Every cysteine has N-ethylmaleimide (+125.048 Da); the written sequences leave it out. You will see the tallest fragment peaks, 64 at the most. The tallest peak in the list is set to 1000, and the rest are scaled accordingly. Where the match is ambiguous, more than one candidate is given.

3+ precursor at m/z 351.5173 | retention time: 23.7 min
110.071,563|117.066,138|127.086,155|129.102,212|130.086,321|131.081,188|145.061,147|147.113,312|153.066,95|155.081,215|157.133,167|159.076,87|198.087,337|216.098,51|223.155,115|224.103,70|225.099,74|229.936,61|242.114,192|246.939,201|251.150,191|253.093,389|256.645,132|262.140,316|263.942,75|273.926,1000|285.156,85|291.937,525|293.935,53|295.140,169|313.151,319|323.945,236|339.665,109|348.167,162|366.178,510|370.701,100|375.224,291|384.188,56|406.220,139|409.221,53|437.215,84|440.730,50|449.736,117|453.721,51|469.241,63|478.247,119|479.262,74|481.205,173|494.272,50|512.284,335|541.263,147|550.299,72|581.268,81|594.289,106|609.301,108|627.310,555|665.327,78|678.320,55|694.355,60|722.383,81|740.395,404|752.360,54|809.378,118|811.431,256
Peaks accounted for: 110.071: immonium H, 627.310: y5, 366.178: int IDH, 740.395: y6, 253.093: int DH, 198.087: int GSA-18, 512.284: y4, 130.086: y1-17, 313.151: b4, 262.140: y2, 147.113: y1, 375.224: y3, 811.431: y7, 155.081: b2, 129.102: y1-18, 242.114: b3, 251.150: int HL, 131.081: int SA-28, 481.205: int DHLD, 295.140: b4-18, 127.086: a2, 541.263: b6, 145.061: int GS, 406.220: y7(2+), 117.066: int GS-28, 256.645: y4(2+), 478.247: y9(2+), 449.736: y8(2+), 223.155: int HL-28, 339.665: b7(2+), 609.301: y5-18, 370.701: y6(2+), 159.076: int SA, 285.156: a4, 437.215: int AIDH, 722.383: y6-18, 479.262: int IDHL, 225.099: int DH-28, 224.103: b3-18, 469.241: y9-18(2+), 678.320: b7, 453.721: b9(2+), 216.098: int GSA, 440.730: y8-18(2+), 494.272: y4-18
Sequence: PGSAIDHLDK [99%]
Formula: C45H73N13O16
Bond coverage: 9 of 9
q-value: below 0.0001
Observed mass: 1051.530 Da

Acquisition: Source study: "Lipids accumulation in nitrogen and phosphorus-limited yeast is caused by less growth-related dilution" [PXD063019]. Organisms in this study: Yarrowia lipolytica and Rhodotorula toruloides. Experimental condition: strain: IFO0880; material: cells; method: label-free data-dependent acquisition, Orbitrap Fusion Lumos. Proteins were digested with trypsin. Fragmented using HCD.